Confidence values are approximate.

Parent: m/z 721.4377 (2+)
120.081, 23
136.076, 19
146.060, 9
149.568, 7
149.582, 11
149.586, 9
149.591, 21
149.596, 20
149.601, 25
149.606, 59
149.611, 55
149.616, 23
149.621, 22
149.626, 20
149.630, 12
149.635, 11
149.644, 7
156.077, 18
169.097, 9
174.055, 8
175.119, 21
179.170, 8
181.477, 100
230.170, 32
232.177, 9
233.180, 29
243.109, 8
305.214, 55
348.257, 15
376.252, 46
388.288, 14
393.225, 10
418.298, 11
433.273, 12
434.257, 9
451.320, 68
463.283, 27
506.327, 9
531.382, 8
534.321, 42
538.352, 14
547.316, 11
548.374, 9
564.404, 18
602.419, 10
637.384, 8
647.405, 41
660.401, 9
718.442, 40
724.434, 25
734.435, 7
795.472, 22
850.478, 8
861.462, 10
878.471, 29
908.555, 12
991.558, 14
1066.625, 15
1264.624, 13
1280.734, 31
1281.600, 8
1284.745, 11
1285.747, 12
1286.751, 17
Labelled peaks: 305.21 is cleaved tag, 348.26 is a1, 376.25 is b1, 451.32 is y1, 463.28 is b2, 506.33 is a3, 534.32 is b3, 564.40 is y2, 647.41 is b4, 718.44 is b5, 724.43 is y3, 795.47 is y4, 850.48 is a6, 878.47 is b6, 908.56 is y5, 991.56 is b7, 1066.63 is y7
Plausible peptides:
* [TMTpro]-ASALAC[Carbamidomethyl]LK[TMTpro], 99%
Elemental formula: C51[13C]14H114N12[15N]4O17S; Theoretical neutral mass: 1440.8620 Da; Precursor mass error: -0.8 ppm; Bonds covered: 7 of 7; Neutral mass: 1440.861 Da

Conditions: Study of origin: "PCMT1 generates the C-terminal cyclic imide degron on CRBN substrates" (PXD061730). The study's record names Homo sapiens and Mus musculus. Proteins were cut into peptides with trypsin. Note that the data were acquired on Orbitrap Eclipse with HCD fragmentation.